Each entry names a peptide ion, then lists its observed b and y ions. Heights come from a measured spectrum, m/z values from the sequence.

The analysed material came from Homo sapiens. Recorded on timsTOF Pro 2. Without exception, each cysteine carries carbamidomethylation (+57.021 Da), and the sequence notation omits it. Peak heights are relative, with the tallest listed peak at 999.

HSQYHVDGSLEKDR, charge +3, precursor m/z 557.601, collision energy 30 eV
327.143	599	b5++
418.241	294	y3
434.191	176	b7++
516.220	999	b4
547.283	505	y4
578.291	294	y10++
653.279	247	b5
660.367	881	y5
747.400	329	y6
804.421	141	y7
919.448	529	y8
1018.516	364	y9
1155.575	329	y10

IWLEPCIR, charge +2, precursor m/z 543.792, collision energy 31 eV
300.171	176	b2
413.255	196	b3
545.286	999	y4
674.329	567	y5
787.413	507	y6
973.492	60	y7

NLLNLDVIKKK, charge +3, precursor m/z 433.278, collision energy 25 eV
275.208	276	y2
308.231	448	y5++
341.218	574	b3
403.303	781	y3
422.287	712	y7++
479.308	539	y8++
516.387	562	y4
535.850	735	y9++
615.455	999	y5
730.482	930	y6
843.566	597	y7
957.609	494	y8

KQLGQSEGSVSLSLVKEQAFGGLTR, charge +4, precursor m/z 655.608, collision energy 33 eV
325.685	339	y6++
370.245	274	b3
427.266	238	b4
503.294	363	y5
551.280	65	b11++
553.801	999	y10++
555.325	149	b5
603.336	149	y11++
650.362	161	y6
659.878	149	y12++
703.394	505	y13++
721.399	137	y7
759.936	244	y14++
771.400	59	b7
803.452	274	y15++
828.421	190	b8
849.458	101	y8
915.453	333	b9
925.013	315	y18++
978.500	351	y9
1014.521	208	b10
1101.553	149	b11
1106.595	137	y10
1205.664	143	y11
1513.822	71	b15

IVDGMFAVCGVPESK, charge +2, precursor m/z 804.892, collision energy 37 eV
460.240	999	y4
516.249	425	b5
616.330	213	y6
776.361	765	y7
875.429	574	y8
1093.535	617	y10
1281.597	553	y12
1396.624	213	y13

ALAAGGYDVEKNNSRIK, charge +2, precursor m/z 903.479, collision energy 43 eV
256.166	166	b3
260.197	805	y2
327.203	430	b4
441.246	166	b6
503.330	916	y4
604.309	416	b7
617.373	166	y5
719.336	652	b8
731.416	999	y6
859.511	139	y7
947.447	930	b10
988.553	819	y8
1087.622	402	y9
1202.649	139	y10
1365.712	402	y11
1479.755	153	y13

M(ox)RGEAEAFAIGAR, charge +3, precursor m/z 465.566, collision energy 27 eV
244.153	65	y5++
246.156	190	y2
303.178	255	y3
361.165	288	b3
416.262	592	y4
453.246	212	y9++
487.299	999	y5
490.208	130	b4
490.219	386	b9++
561.245	700	b5
634.367	337	y6
690.288	711	b6
705.404	244	y7
761.325	461	b7
908.393	201	b8
979.430	244	b9

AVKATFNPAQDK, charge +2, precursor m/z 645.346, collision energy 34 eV
262.140	647	y2
299.208	422	b3
370.245	886	b4
390.198	225	y3
461.235	760	y4
471.293	464	b5
558.288	999	y5
672.331	380	y6
732.404	155	b7
819.400	155	y7
920.447	352	y8
991.484	310	y9
1028.552	324	b10
1119.579	661	y10

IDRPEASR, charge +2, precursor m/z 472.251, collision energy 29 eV
333.188	809	y3
385.219	619	b3
482.272	500	b4
559.283	238	y5
611.315	595	b5
682.352	999	b6
769.384	547	b7

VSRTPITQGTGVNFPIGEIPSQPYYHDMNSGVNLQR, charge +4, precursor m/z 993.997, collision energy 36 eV
444.257	222	b4
654.393	185	b6
729.889	444	b14++
778.415	870	b15++
863.468	999	b17++
1003.463	851	y17++
1041.569	222	b10
1197.659	240	b12
1258.105	777	y22++
1311.702	185	b13
1388.661	185	y24++

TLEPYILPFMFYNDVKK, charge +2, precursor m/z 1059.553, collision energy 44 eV
275.208	557	y2
344.182	999	b3
441.234	519	b4
604.298	480	b5
717.382	442	b6
830.466	730	b7
927.519	461	b8
1044.518	500	y8
1288.639	442	y10
1352.696	788	b11
1401.724	845	y11
1515.759	884	b12